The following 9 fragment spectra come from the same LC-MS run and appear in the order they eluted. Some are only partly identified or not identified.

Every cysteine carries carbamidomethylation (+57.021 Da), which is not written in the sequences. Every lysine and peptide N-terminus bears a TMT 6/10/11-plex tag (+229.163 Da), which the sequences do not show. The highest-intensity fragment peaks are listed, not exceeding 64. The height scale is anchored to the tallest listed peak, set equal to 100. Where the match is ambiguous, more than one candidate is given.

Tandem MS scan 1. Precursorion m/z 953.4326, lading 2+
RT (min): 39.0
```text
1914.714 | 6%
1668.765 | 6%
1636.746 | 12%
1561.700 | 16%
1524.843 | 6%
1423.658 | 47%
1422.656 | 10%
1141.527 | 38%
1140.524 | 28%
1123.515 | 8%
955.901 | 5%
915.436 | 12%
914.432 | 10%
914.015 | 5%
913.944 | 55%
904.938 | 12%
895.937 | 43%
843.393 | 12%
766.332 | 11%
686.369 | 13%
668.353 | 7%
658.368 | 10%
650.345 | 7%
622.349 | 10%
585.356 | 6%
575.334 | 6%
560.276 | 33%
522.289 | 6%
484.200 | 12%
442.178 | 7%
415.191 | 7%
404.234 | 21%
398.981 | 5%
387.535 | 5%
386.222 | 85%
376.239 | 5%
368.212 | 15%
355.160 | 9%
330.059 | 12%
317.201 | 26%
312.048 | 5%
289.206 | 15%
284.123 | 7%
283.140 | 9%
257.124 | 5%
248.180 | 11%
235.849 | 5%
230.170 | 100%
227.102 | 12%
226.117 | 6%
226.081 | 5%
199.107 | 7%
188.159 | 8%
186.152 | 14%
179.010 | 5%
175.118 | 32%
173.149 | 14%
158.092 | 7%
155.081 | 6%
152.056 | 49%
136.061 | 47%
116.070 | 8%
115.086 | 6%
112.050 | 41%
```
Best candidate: SS[Phospho]PGQPEAGPEGAQER
ID confidence: probable
Assigned peaks: 175.12 y1; 560.28 y5; 843.39 y8; 914.43 y9; 1140.52 y11; 1422.66 y14; 317.20 b1; 484.20 b2; 766.33 b5; 158.09 y1-NH3; 415.19 y3-NH3; 386.22 b2-H3PO4; 668.35 b5-H3PO4; 289.21 a1; 226.12 internal AGP; 257.12 internal GAQ; 283.14 internal PGQ; 284.12 internal GPE; 355.16 internal QPE; 230.17 cleaved tag; 1141.53 y11 iso1

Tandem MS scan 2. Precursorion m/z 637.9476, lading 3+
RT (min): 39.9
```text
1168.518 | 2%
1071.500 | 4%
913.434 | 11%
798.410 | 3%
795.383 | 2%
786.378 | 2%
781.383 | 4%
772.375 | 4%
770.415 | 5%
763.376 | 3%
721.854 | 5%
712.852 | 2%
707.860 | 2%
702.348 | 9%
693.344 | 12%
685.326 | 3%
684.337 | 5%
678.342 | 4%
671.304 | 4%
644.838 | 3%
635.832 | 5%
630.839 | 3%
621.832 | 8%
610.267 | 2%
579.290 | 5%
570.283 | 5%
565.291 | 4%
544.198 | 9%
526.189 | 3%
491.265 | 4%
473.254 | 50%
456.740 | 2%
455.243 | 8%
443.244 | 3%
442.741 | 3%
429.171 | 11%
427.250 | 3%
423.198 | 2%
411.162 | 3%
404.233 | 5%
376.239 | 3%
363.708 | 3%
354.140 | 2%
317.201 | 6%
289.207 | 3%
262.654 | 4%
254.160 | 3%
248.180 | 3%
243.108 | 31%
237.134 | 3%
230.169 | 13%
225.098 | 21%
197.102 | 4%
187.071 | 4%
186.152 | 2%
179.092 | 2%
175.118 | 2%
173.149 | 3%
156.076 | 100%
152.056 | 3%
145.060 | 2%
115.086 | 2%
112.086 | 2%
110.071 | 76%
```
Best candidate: SSS[Phospho]PRGEASSLNGESH as its M+1 isotope
ID confidence: favoured
Assigned peaks: 156.08 y1; 243.11 y2; 429.17 y4; 317.20 b1; 404.23 b2; 1168.52 b9; 225.10 y2-H2O; 354.14 y3-H2O; 411.16 y4-H2O; 526.19 y5-NH3; 473.25 b3-H3PO4; 363.71 b5-H3PO4 2+; 456.74 b7-H3PO4 2+; 579.29 b10-H3PO4 2+; 635.83 b11-H3PO4 2+; 289.21 a1; 376.24 a2; 187.07 internal GE; 254.16 internal PR; 110.07 Imm-H; 112.09 Imm-R-NH3; 230.17 cleaved tag

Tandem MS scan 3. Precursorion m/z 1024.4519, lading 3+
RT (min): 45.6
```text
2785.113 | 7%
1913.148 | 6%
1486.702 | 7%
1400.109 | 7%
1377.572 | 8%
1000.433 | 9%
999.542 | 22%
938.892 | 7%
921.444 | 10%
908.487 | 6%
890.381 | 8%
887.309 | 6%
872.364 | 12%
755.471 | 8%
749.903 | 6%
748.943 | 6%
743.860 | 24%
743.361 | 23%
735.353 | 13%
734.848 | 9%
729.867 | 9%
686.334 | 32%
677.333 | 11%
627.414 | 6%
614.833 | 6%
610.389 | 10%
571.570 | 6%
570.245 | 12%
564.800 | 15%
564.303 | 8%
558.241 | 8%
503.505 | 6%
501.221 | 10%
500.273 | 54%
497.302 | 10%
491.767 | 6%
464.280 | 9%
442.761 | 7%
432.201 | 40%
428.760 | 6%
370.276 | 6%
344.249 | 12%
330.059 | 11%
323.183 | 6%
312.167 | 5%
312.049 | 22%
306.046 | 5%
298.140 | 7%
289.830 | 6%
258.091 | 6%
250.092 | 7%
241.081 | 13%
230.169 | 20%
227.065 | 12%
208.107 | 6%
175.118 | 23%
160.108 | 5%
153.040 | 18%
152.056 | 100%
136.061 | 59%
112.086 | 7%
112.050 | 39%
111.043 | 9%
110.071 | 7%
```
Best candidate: RQLQEDQEN[Deamidated]NLQDNQTS[Phospho]NSSPCR
ID confidence: favoured
Competing matches: RQLQEDQ[Deamidated]ENNLQDNQTS[Phospho]NSSPCR (outside chance)
Assigned peaks for the first candidate: 175.12 y1; 432.20 y3; 887.31 y7; 627.41 b3; 755.47 b4; 442.76 b5 2+; 999.54 b6; 500.27 b6 2+; 564.30 b7 2+; 686.33 b9 2+; 743.36 b10 2+; 921.44 b13 2+; 501.22 y4-H2O; 890.38 y8-H3PO4; 497.30 b2-NH3; 610.39 b3-NH3; 677.33 b9-H2O 2+; 734.85 b10-NH3 2+; 112.09 Imm-R-NH3; 230.17 cleaved tag; 735.35 b10-NH3 2+ iso1; 743.86 b10 2+ iso1

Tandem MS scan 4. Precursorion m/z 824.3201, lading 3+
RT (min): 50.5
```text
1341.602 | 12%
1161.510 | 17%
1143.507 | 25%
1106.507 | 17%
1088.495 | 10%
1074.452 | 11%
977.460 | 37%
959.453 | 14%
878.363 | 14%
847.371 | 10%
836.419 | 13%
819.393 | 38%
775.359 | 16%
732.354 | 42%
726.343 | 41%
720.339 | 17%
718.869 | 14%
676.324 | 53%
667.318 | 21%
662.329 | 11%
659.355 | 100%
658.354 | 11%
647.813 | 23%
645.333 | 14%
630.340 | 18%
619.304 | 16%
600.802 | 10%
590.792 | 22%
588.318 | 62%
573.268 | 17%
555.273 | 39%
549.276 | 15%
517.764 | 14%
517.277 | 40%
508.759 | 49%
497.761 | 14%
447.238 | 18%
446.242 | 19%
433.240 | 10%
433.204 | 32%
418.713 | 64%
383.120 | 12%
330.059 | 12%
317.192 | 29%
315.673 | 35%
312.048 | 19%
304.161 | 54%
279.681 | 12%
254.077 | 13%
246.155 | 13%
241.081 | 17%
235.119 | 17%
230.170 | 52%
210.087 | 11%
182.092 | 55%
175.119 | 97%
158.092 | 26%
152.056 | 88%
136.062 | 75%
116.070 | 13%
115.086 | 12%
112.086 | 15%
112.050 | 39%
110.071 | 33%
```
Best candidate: ERDHS[Phospho]PT[Phospho]PSVFNS[Phospho]DEER
ID confidence: uncertain
Competing matches: ERDHS[Phospho]PTPS[Phospho]VFNS[Phospho]DEER (outside chance)
The site of the modification is ambiguous.
Assigned peaks for the first candidate: 175.12 y1; 304.16 y2; 433.20 y3; 630.34 b3; 315.67 b3 2+; 158.09 y1-NH3; 878.36 y7-H3PO4; 1161.51 y10-H3PO4; 836.42 b5-H3PO4; 418.71 b5-H3PO4 2+; 110.07 Imm-H; 112.09 Imm-R-NH3; 230.17 cleaved tag

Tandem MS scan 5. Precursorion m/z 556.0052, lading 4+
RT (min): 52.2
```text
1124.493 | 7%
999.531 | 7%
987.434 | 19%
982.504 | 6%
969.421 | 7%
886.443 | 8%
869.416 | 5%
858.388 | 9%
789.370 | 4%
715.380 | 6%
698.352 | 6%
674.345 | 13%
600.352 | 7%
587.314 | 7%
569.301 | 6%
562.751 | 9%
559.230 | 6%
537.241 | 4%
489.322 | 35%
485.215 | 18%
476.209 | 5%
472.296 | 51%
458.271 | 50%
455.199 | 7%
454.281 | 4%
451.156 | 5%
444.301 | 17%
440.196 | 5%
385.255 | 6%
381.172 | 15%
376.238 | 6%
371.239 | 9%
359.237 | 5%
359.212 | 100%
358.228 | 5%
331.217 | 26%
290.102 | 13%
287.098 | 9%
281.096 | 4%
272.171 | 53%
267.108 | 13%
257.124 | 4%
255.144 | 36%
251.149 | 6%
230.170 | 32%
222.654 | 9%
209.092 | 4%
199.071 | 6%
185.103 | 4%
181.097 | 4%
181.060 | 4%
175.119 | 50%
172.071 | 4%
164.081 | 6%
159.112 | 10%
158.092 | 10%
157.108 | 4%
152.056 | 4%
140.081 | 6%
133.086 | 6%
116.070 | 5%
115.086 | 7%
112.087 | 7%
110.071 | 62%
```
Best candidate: EIQN[Deamidated]GNLHES[Phospho]DSESVPR
ID confidence: probable
Assigned peaks: 175.12 y1; 272.17 y2; 371.24 y3; 458.27 y4; 587.31 y5; 674.35 y6; 789.37 y7; 359.21 b1; 472.30 b2; 600.35 b3; 715.38 b4; 886.44 b6; 999.53 b7; 157.11 y1-H2O; 158.09 y1-NH3; 255.14 y2-NH3; 569.30 y5-H2O; 858.39 y8-H3PO4; 987.43 y9-H3PO4; 1124.49 y10-H3PO4; 562.75 y10-H3PO4 2+; 454.28 b2-H2O; 698.35 b4-NH3; 869.42 b6-NH3; 982.50 b7-NH3; 331.22 a1; 444.30 a2; 172.07 internal GN; 251.15 internal LH; 267.11 internal HE; 287.10 internal N[Deamidated]GN; 110.07 Imm-H; 112.09 Imm-R-NH3; 230.17 cleaved tag

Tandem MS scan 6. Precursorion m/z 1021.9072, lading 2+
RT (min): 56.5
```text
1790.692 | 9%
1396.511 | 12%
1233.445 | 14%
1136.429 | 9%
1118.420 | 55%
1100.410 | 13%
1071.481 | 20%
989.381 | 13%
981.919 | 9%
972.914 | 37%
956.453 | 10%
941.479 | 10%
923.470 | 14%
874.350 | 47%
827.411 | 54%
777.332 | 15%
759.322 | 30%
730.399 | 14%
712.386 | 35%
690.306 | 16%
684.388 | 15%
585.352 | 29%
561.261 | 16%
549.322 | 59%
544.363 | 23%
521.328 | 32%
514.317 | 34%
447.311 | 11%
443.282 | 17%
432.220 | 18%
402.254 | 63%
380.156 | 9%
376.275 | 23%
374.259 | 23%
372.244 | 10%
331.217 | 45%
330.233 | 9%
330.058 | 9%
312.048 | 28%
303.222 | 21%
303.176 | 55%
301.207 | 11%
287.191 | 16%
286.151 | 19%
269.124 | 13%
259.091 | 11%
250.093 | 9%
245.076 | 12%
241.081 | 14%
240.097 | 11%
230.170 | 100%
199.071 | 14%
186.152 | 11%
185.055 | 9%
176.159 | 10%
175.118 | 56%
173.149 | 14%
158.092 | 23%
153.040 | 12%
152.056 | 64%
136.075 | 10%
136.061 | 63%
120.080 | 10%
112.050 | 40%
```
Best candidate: TAFYNEDDS[Phospho]EEEQR as its M+1 isotope
ID confidence: secure
Assigned peaks: 175.12 y1; 303.18 y2; 432.22 y3; 561.26 y4; 690.31 y5; 331.22 b1; 402.25 b2; 549.32 b3; 712.39 b4; 158.09 y1-NH3; 286.15 y2-NH3; 759.32 y6-H3PO4; 874.35 y7-H3PO4; 989.38 y8-H3PO4; 1118.42 y9-H3PO4; 303.22 a1; 374.26 a2; 521.33 a3; 684.39 a4; 241.08 internal EE-H2O; 245.08 internal ED; 259.09 internal EE; 120.08 Imm-F; 136.08 Imm-Y; 230.17 cleaved tag

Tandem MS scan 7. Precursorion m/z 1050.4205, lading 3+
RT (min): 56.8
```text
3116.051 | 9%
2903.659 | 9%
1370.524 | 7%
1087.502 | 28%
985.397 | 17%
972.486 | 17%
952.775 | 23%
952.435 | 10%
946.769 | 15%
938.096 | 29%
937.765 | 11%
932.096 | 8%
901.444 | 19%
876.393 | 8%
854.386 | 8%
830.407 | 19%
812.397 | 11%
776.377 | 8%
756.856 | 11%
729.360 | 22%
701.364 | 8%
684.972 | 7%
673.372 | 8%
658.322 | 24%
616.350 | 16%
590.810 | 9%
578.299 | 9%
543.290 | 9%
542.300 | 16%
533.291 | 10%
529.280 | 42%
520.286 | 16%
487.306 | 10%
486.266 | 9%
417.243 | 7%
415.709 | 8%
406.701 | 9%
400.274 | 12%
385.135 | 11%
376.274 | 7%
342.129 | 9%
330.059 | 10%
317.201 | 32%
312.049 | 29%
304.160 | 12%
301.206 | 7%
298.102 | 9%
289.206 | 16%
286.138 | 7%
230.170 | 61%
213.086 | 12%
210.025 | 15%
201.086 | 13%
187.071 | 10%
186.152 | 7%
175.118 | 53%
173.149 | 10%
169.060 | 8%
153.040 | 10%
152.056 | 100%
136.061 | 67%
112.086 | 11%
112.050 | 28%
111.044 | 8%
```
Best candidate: SPDEATAADQESEDDLS[Phospho]AS[Phospho]RTS[Phospho]LER
ID confidence: outside chance
Competing matches: SPDEATAADQESEDDLSAS[Phospho]RT[Phospho]S[Phospho]LER (outside chance); SPDEATAADQES[Phospho]EDDLSAS[Phospho]RTS[Phospho]LER (outside chance); SPDEATAADQES[Phospho]EDDLS[Phospho]ASRTS[Phospho]LER (outside chance)
The site of the modification is ambiguous.
Assigned peaks for the first candidate: 175.12 y1; 304.16 y2; 417.24 y3; 317.20 b1; 529.28 b3; 658.32 b4; 729.36 b5; 830.41 b6; 901.44 b7; 972.49 b8; 1087.50 b9; 486.27 y4-H3PO4; 812.40 b6-H2O; 289.21 a1; 701.36 a5; 342.13 internal PDE; 112.09 Imm-R-NH3; 230.17 cleaved tag

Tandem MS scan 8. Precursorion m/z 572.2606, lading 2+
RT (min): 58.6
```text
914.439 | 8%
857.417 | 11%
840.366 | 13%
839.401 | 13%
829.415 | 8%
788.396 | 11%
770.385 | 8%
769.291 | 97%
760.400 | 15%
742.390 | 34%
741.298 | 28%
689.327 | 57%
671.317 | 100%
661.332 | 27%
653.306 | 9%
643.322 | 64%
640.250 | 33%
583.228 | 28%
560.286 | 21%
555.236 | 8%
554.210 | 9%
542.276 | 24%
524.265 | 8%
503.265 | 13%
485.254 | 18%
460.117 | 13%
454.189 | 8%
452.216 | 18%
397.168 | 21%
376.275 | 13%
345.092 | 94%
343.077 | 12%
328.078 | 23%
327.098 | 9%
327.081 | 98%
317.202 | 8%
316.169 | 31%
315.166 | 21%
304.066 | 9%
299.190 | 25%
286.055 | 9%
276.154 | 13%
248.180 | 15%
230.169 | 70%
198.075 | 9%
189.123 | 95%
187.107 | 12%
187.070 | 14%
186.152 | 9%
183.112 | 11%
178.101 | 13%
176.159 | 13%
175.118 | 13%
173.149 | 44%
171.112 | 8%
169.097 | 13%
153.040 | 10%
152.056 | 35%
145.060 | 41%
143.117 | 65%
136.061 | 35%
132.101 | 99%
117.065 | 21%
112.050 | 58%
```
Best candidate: S[Phospho]GEGEVSGL
ID confidence: probable
Assigned peaks: 132.10 y1; 189.12 y2; 276.15 y3; 397.17 b1; 454.19 b2; 583.23 b3; 640.25 b4; 769.29 b5; 171.11 y2-H2O; 485.25 b3-H3PO4; 542.28 b4-H3PO4; 671.32 b5-H3PO4; 770.39 b6-H3PO4; 857.42 b7-H3PO4; 914.44 b8-H3PO4; 555.24 a3; 741.30 a5; 230.17 cleaved tag

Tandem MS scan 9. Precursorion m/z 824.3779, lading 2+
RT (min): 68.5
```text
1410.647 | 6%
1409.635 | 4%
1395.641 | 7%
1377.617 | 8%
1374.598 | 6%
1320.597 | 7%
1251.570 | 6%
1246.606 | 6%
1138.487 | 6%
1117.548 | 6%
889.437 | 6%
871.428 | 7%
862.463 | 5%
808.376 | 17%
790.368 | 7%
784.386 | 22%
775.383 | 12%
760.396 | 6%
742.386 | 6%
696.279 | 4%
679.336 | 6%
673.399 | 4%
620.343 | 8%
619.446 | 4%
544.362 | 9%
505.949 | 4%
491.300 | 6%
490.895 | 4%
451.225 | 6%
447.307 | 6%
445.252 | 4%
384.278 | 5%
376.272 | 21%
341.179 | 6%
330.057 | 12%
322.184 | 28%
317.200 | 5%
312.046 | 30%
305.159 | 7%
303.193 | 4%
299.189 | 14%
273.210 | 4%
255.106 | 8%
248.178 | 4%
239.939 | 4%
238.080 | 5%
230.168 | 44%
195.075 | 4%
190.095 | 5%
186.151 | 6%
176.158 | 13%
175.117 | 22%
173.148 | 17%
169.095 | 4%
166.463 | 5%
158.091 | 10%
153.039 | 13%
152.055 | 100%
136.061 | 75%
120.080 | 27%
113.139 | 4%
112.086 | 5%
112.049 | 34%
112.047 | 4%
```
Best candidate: S[Phospho]LTNDEVEEFR
ID confidence: secure
Assigned peaks: 175.12 y1; 322.18 y2; 451.23 y3; 679.34 y5; 808.38 y6; 1138.49 y9; 1251.57 y10; 158.09 y1-NH3; 305.16 y2-NH3; 790.37 y6-H2O; 742.39 b5-H3PO4; 871.43 b6-H3PO4; 775.38 prec-H3PO4 2+; 112.09 Imm-R-NH3; 120.08 Imm-F; 230.17 cleaved tag

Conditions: organism=Homo sapiens. The study asks how pancreatic cancer cells adapt to pharmacologic inhibition of the amino acid transporter LAT1. MIA PaCa-2 cells were treated with the LAT1 inhibitor JPH203, and a second experiment combined it with the AKT inhibitor MK-2206. Each experiment is one TMT-multiplexed set: the phosphoproteomics set was enriched by IMAC and run as several fractions, and the combination set was run as two runs. Peptides were generated by digestion with trypsin. Analysis was carried out on Q Exactive.